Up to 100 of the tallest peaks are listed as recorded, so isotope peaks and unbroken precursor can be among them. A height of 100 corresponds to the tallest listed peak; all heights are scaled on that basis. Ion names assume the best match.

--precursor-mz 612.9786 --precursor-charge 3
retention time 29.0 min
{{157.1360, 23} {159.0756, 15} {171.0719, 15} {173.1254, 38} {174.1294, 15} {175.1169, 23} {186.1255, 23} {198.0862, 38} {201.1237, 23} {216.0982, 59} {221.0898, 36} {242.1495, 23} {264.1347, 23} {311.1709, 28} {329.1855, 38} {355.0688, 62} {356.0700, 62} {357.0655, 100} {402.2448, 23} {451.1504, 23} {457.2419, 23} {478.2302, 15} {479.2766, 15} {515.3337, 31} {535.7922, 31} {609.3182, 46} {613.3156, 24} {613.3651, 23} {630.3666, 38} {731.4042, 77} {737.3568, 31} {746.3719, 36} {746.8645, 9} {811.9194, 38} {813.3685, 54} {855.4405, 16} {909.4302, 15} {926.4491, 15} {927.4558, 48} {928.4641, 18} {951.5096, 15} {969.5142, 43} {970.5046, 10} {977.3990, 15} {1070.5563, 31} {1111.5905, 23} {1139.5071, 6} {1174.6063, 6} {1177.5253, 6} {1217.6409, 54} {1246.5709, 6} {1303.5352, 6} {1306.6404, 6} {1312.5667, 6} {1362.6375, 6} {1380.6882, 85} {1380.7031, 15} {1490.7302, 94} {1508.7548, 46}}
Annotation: y1 +R (175.1169), y3 +VQ (402.2448), y4 +L (515.3337), y5 +D (630.3666), y6 +T (731.4042), y8 +TH (969.5142), y9 +T (1070.5563), y9^2 (535.7922), y10 +F (1217.6409), y10^2 (609.3182), y11 +Y (1380.6882), y12 +Q (1508.7548), b3 +GAS (216.0982), b4 +L (329.1855), b5 +Q (457.2419), y8-H2O (951.5096), y12-H2O (1490.7302), y12-NH3^2 (746.3719), b3-H2O (198.0862), b4-H2O (311.1709), AS internal (159.0756), SL internal (201.1237), LQ internal (242.1495)
First choice: GASLQYFTTHTDLVQR
Certainty: confident
Elemental formula: C81H125N23O26 | Explained intensity: 52% | Bond coverage: 11 of 15 | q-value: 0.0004 | Protein: dihydropyrimidine dehydrogenase (NADP(+)) (LOC101500819, A0A1S2Z0C6) | Protein positions: 375-390

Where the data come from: The sample analysed here came from Cicer arietinum. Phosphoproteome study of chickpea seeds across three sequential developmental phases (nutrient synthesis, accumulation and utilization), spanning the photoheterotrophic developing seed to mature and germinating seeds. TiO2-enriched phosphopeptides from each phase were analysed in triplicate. For digestion, trypsin was used. Acquired on TripleTOF 6600.